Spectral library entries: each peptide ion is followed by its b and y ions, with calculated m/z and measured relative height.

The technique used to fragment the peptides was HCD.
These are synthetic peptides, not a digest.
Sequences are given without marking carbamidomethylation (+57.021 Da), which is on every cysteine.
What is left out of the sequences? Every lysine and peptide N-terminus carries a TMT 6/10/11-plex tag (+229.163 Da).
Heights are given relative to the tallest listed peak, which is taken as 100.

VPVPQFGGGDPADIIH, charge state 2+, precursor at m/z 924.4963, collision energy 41
156.077	100	y1
269.161	21	y2
329.239	68	b1
382.245	3	y3
426.291	15	b2
497.272	2	y4
525.360	39	b3
665.362	5	y6
750.471	7	b5
897.540	2	b6
954.561	1	b7
1183.631	5	b10
1466.748	1	b13

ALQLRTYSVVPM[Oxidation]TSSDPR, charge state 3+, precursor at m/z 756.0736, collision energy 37
175.119	12	y1
272.172	100	y2
301.207	2	b1
414.291	2	b2
542.350	2	b3
561.263	1	y5
581.843	4	b8^2
631.377	9	b9^2
655.434	1	b4
680.911	12	b10^2
729.438	2	b11^2
998.025	3	b16^2
1261.747	2	b9
1360.815	5	b10

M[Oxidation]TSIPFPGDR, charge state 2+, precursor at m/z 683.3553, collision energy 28
175.119	100	y1
377.206	19	b1
444.220	23	y4
478.253	10	b2
565.285	12	b3
678.369	54	b4
688.341	61	y6
801.425	9	y7
888.457	33	y8
922.491	31	b6
989.505	24	y9
1191.592	27	b9

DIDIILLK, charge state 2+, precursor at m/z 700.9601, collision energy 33
345.197	48	b1
376.276	78	y1
458.281	100	b2
489.360	38	y2
573.308	90	b3
602.444	42	y3
686.392	36	b4
715.528	21	y4
799.476	29	b5
828.612	25	y5
912.560	15	b6
943.639	11	y6
1025.644	7	b7
1056.723	3	y7

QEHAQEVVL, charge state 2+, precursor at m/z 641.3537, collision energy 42
132.102	2	y1
231.170	4	y2
330.239	4	y3
348.187	60	b4^2
358.229	13	b1
398.222	34	y7^2
412.217	100	b5^2
459.281	9	y4
462.743	20	y8^2
476.738	73	b6^2
487.271	55	b2
526.272	3	b7^2
624.330	56	b3
695.367	46	b4
795.436	2	y7
823.426	8	b5
924.479	3	y8
952.469	8	b6

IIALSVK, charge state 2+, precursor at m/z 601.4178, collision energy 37
343.254	100	b1
376.276	56	y1
456.338	57	b2
475.344	26	y2
527.375	63	b3
562.376	63	y3
640.460	39	b4
675.460	39	y4
727.492	27	b5
746.497	58	y5
826.560	7	b6
859.581	67	y6

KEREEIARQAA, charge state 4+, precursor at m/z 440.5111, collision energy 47
161.092	17	y2
291.529	18	b3^3
294.218	30	b1^2
334.543	16	b4^3
358.739	36	b2^2
377.557	100	b5^3
415.252	16	b6^3
438.931	19	b7^3
445.252	41	y4
490.965	8	b8^3
501.311	8	b4^2
516.289	55	y5
565.832	39	b5^2
622.374	14	b6^2
629.373	32	y6
657.893	21	b7^2
758.416	14	y7
887.458	9	y8

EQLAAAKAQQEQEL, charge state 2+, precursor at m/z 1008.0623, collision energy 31
132.102	3	y1
359.213	53	b1
389.203	8	y3
487.271	52	b2
585.866	35	b7^2
600.355	50	b3
621.385	28	b8^2
671.393	61	b4
685.414	45	b9^2
742.430	43	b5
749.443	52	b10^2
813.467	26	b6
813.964	87	b11^2
877.994	72	b12^2
942.515	100	b13^2
1170.725	15	b7
1202.658	18	y8
1241.762	9	b8
1273.695	21	y9
1344.732	17	y10
1369.820	10	b9
1415.769	14	y11
1528.853	11	y12

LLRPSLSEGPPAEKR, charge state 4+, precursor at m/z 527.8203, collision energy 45
175.119	55	y1
266.692	51	y2^2
306.723	14	b3^2
331.213	2	y3^2
343.254	55	b1
355.250	3	b4^2
366.732	1	y4^2
398.766	6	b5^2
415.258	11	y5^2
455.308	5	b6^2
456.338	32	b2
463.785	18	y6^2
492.295	46	y7^2
498.824	23	b7^2
532.377	9	y2
556.817	8	y8^2
563.345	50	b8^2
589.342	2	y14^3
591.856	100	b9^2
600.333	27	y9^2
612.439	3	b3
640.382	18	b10^2
645.387	9	b14^3
656.875	7	y10^2
661.419	2	y3
688.909	5	b11^2
700.391	11	y11^2
724.427	5	b12^2
732.457	4	y4
748.917	16	y12^2
788.948	5	b13^2
829.509	19	y5
883.510	2	y14^2
926.562	6	y6
967.577	4	b14^2
983.584	8	y7
1112.626	3	y8
1125.683	5	b8
1182.704	11	b9
1199.658	4	y9
1312.742	1	y10
1399.774	1	y11

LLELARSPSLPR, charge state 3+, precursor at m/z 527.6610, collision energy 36
175.119	51	y1
272.172	24	y2
285.174	27	y5^2
328.690	6	y6^2
343.254	27	b1
385.256	9	y3
406.741	5	y7^2
442.259	6	y8^2
456.338	26	b2
463.305	56	b6^2
472.288	19	y4
498.801	89	y9^2
506.821	20	b7^2
555.348	2	b8^2
563.322	9	y10^2
569.341	77	y5
585.381	100	b3
598.864	60	b9^2
619.864	29	y11^2
655.406	59	b10^2
656.373	61	y6
698.465	38	b4
703.932	22	b11^2
769.502	18	b5
1196.720	4	b9

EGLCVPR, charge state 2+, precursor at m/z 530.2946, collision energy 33
175.119	75	y1
272.172	81	y2
359.213	61	b1
371.240	14	y3
416.234	17	b2
529.318	53	b3
531.271	22	y4
644.355	6	y5
689.349	100	b4
701.376	53	y6
788.417	81	b5
885.470	8	b6

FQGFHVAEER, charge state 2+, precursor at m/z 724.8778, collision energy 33
175.119	71	y1
304.162	100	y2
377.239	45	b1
423.727	66	b5^2
433.204	7	y3
473.261	28	b6^2
504.241	17	y4
505.297	29	b2
508.779	22	b7^2
562.319	16	b3
573.301	27	b8^2
603.310	13	y5
637.822	19	b9^2
709.387	47	b4
740.369	21	y6
846.446	46	b5
887.437	7	y7
944.458	37	y8
945.514	35	b6
1016.552	16	b7
1072.517	34	y9
1145.594	35	b8
1274.637	26	b9

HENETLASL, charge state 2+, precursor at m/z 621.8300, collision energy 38
110.071	10	Imm-H
132.102	19	y1
219.134	41	y2
290.171	3	y3
367.229	19	b1
370.182	71	b4^2
420.706	100	b5^2
477.248	9	b6^2
496.272	16	b2
512.767	2	b7^2
610.315	9	b3
739.357	19	b4
840.405	28	b5
953.489	12	b6
1024.526	7	b7